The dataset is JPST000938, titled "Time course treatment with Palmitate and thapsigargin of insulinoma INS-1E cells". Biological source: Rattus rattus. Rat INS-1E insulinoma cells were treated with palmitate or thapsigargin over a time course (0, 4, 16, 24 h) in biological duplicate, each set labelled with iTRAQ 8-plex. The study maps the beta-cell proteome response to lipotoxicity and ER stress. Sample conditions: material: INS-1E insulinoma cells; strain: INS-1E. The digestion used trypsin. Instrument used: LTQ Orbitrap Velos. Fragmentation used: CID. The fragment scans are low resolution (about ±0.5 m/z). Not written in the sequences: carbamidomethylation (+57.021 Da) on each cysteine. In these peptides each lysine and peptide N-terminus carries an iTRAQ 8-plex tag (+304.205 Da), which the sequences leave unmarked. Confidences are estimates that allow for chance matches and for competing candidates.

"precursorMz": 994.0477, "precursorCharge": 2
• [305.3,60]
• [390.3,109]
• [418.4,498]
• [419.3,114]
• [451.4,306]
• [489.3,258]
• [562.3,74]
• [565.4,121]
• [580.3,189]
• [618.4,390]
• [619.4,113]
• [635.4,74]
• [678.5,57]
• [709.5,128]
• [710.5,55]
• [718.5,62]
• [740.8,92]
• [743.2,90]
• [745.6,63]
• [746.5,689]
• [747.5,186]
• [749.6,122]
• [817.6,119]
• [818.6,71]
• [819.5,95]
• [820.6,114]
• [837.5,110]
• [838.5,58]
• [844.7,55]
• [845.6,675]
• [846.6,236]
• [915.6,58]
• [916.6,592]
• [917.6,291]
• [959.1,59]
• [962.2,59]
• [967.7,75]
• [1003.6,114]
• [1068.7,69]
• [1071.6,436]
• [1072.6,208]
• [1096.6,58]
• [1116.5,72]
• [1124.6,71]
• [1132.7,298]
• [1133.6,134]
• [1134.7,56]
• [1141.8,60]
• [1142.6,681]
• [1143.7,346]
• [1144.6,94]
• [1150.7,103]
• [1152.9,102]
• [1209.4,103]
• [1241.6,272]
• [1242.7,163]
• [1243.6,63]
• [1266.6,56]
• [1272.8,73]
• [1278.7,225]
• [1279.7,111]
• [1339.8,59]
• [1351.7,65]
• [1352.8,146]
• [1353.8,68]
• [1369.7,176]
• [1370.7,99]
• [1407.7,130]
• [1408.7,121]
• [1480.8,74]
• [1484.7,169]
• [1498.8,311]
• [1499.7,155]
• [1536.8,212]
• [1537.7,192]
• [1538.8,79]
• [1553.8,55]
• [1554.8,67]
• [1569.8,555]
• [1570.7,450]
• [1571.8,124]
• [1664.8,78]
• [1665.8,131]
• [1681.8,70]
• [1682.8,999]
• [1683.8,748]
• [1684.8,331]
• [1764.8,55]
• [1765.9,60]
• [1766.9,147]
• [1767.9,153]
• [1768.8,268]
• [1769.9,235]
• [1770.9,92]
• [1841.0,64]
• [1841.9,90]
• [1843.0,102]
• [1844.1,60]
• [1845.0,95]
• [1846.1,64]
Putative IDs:
- IAEQVASFQEEK: very strong
Mods: only the fixed ones
Chemical formula: C74[13C]14H143N21[15N]2O28
Calculated mass: 1986.0883 Da
Precursor mass error: -3.8 ppm
Share of listed intensity explained: 64%
Bonds covered: 11 of 11
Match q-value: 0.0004
Protein match: Catenin alpha-1 (Ctnna1, Q5U302)
Residues: 700-711
Precursor neutral mass: 1986.081 Da
Residues the ladder does not order: none
Matched peaks: 451.4: y1, 580.3: y2, 709.5: y3, 837.5: y4, 1071.6: y6, 1142.6: y7, 1241.6: y8, 1369.7: y9, 1498.8: y10, 1569.8: y11, 418.4: b1, 489.3: b2, 618.4: b3, 746.5: b4, 845.6: b5, 916.6: b6, 1003.6: b7, 1150.7: b8, 1278.7: b9, 1407.7: b10, 1536.8: b11, 562.3: y2-H2O, 819.5: y4-H2O, 820.6: y4-NH3, 967.7: y5-NH3, 1124.6: y7-H2O, 1351.7: y9-H2O, 1352.8: y9-NH3, 1480.8: y10-H2O, 1132.7: b8-H2O, 390.3: a1, 718.5: a4, 817.6: a5, 419.3: b1 isotope, 619.4: b3 isotope, 710.5: y3 isotope, 747.5: b4 isotope, 838.5: y4 isotope, 846.6: b5 isotope, 917.6: b6 isotope, 1072.6: y6 isotope, 1143.7: y7 isotope, 1242.7: y8 isotope, 1279.7: b9 isotope, 1353.8: y9-NH3 isotope, 1370.7: y9 isotope, 1408.7: b10 isotope, 1499.7: y10 isotope, 1537.7: b11 isotope, 1570.7: y11 isotope